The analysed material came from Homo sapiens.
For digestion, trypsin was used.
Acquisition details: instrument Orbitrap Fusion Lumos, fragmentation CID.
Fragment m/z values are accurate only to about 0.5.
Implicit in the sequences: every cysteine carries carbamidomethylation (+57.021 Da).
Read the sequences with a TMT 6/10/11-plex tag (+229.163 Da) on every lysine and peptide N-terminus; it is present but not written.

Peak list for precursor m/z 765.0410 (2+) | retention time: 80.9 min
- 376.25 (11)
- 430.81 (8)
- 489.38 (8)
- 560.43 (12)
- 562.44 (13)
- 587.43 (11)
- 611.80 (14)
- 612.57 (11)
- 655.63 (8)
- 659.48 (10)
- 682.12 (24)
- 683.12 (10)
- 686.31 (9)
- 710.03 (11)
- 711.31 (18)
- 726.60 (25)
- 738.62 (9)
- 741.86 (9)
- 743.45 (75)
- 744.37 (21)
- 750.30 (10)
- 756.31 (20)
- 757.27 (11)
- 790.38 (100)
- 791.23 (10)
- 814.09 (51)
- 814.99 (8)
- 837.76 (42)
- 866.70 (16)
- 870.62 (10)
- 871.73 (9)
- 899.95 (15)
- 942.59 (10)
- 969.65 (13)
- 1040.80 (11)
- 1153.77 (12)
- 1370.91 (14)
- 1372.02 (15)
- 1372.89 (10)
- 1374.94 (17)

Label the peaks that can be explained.
376.25 = y1 | 489.38 = y2 | 560.43 = y3 | 659.48 = y4 | 942.59 = y7 | 587.43 = b1 | 870.62 = b4 | 969.65 = b5 | 1040.80 = b6 | 1153.77 = b7 | 756.31 = precursor-H2O^2

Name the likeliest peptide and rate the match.
#1 KAVLVALK: 0.99

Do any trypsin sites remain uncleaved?
1, namely after K1.

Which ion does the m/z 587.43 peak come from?
The peak at m/z 587.43 belongs to b1, i.e. the first residue (K), charge 1+.

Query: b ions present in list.
b1, b4, b5, b6 and b7.

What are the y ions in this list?
y1, y2, y3, y4 and y7.